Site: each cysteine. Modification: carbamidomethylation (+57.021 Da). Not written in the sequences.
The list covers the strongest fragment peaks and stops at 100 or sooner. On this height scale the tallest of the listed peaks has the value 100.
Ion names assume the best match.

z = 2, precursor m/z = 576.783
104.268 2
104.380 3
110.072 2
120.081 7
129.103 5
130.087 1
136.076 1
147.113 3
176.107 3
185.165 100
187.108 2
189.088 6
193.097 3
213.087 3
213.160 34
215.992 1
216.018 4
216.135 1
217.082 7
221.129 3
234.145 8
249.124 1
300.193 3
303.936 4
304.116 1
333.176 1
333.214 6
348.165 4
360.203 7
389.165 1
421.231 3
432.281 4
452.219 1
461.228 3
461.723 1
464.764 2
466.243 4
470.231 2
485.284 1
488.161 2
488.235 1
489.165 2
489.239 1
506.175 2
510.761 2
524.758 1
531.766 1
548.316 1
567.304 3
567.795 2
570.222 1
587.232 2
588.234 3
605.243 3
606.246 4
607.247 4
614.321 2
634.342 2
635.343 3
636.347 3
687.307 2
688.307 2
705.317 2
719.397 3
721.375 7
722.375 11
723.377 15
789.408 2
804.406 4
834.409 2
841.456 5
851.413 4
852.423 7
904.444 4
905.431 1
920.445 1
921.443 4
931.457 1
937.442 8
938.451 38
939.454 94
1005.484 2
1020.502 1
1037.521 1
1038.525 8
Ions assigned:
  147.113 y1
  333.176 y3
  461.228 y4
  789.408 y7
  904.444 y8
  1005.484 y9
  249.124 b2
  129.103 y1-H2O
  130.087 y1-NH3
  187.108 y2-NH3
  221.129 a2
  120.081 Imm-F
Candidates:
#1 FTDSQLQEGK: 70%
Measured neutral mass: 1151.551 Da

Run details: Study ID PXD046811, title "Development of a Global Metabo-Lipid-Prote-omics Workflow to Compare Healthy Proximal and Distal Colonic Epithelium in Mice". The sample derives from Mus musculus. Recorded for this sample: genotype: wild type; health: healthy. Digestion of the proteins employed trypsin. The peptide ions were fragmented by HCD; the mass spectrometer was Q Exactive HF-X.